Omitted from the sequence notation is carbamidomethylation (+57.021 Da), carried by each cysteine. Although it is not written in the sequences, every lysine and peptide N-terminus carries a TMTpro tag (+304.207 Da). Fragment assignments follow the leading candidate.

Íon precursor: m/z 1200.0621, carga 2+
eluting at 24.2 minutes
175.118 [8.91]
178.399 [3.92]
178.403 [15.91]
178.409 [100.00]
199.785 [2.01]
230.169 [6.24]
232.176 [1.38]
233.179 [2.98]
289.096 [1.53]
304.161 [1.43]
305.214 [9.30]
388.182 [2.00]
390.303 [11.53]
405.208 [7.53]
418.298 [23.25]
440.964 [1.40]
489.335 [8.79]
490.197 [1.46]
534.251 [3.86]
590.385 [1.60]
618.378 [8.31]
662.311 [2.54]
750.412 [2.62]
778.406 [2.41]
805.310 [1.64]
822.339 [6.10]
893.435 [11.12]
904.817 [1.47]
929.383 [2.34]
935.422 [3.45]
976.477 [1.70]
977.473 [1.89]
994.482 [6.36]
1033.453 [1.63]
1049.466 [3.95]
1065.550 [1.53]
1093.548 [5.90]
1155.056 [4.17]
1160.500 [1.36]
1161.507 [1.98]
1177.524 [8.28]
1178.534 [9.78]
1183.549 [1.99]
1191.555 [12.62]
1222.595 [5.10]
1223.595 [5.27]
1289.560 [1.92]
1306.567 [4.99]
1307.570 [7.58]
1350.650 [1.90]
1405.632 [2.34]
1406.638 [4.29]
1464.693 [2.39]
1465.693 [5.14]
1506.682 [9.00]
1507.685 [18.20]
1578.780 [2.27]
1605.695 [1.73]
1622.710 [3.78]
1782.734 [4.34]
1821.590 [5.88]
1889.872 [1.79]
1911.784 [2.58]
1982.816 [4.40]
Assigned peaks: y1+ +R (175.118); y2+ +E (304.161); y3+ +T (405.208); y4+ +E (534.251); y5+ +Q (662.311); y6+ +C (822.339); y7+ +I (935.422); y8+ +N (1049.466); y9+ +Q (1177.524); y10+ +E (1306.567); y11+ +V (1405.632); y12+ +T (1506.682); b1+ +L (418.298); b2+ +A (489.335); b3+ +E (618.378); b4+ +C (778.406); b5+ +D (893.435); b6+ +T (994.482); b7+ +V (1093.548); b8+ +E (1222.595); b9+ +Q (1350.650); b10+ +N (1464.693); y3-NH3+ (388.182); y6-NH3+ (805.310); y9-NH3+ (1160.500); b6-H2O+ (976.477); a1+ (390.303); a3+ (590.385); a4+ (750.412); a7+ (1065.550); precursor-NH3++ (1191.555); CQ internal (289.096); cleaved tag (305.214); b6-H2O+ isotope (977.473); y9+ isotope (1178.534); b8+ isotope (1223.595); y10+ isotope (1307.570)
Call: LAECDTVEQNICQETER (confidence 0.99)
Precursor error: +1.3 ppm
Intensity explained: 51%
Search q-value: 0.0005
Protein: BAG family molecular chaperone regulator 1 (BAG1, Q99933)
Residues: 319-335
Species: Homo sapiens
Peptide ends: one end was not made by the enzyme

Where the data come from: The sample originates from Homo sapiens. Peptides were produced with trypsin as the protease. Fragmentation was carried out by HCD, with Orbitrap Fusion Lumos as the instrument.